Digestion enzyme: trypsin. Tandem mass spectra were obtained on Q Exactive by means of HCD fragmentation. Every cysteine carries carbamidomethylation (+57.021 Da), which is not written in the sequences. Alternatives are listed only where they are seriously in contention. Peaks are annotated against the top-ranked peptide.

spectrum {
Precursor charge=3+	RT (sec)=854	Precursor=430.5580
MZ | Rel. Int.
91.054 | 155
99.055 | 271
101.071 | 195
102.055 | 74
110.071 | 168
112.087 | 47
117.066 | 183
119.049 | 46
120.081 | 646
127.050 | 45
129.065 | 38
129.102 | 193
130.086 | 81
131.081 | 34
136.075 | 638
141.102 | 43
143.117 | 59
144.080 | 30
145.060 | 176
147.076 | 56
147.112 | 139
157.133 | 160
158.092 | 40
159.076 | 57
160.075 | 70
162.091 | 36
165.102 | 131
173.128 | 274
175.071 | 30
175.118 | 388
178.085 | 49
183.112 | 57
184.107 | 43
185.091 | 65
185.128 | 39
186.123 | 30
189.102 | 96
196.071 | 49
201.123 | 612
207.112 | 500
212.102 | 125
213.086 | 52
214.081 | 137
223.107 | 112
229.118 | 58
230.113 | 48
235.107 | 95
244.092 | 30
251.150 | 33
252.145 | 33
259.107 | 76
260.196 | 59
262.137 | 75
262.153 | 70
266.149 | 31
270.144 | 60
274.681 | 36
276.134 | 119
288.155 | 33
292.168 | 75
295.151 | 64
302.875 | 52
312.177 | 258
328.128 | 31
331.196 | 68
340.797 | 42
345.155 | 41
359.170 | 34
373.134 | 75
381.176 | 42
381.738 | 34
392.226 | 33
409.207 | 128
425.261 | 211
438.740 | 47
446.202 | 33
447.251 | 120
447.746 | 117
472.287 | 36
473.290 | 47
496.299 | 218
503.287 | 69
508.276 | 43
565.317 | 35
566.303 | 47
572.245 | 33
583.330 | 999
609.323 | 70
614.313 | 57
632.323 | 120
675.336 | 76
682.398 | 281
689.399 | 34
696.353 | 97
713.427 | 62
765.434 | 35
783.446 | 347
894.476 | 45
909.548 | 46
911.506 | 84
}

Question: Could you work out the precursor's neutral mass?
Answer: The calculation (m/z − 1.00728) × 3 returns 1288.652 Da.

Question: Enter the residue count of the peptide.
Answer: A total of 12 residues.

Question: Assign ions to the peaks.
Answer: y1 (175.118), y2 (312.177), y3 (425.261), y4 (496.299), y5 (583.330), y5++ (292.168), y6 (682.398), y7 (783.446), y7++ (392.226), y8 (911.506), b2 (145.060), y1-NH3 (158.092), y2-NH3 (295.151), y5-H2O (565.317), y5-NH3 (566.303), y7-H2O (765.434), y8-NH3 (894.476), y8-H2O++ (447.251), y8-NH3++ (447.746), b2-H2O (127.050), b3-H2O (214.081), a2 (117.066), internal SA-CO (131.081), internal SS-CO (147.076), internal AL-CO (157.133), internal SA (159.076), internal TV-CO (173.128), internal SS (175.071), internal TV-H2O (183.112), internal AL (185.128), internal TV (201.123), internal SF-CO (207.112), internal QT-H2O (212.102), internal QT (230.113), internal SF (235.107), internal LH (251.150), internal TVS-H2O (270.144), internal FQ (276.134), internal TVS (288.155), immonium Q (101.071), immonium H (110.071), immonium R-NH3 (112.087), immonium F (120.081)

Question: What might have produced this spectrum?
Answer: GSSFQTVSALHR
Reliability: 99%
Also possible: n/a

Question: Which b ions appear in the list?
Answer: b2.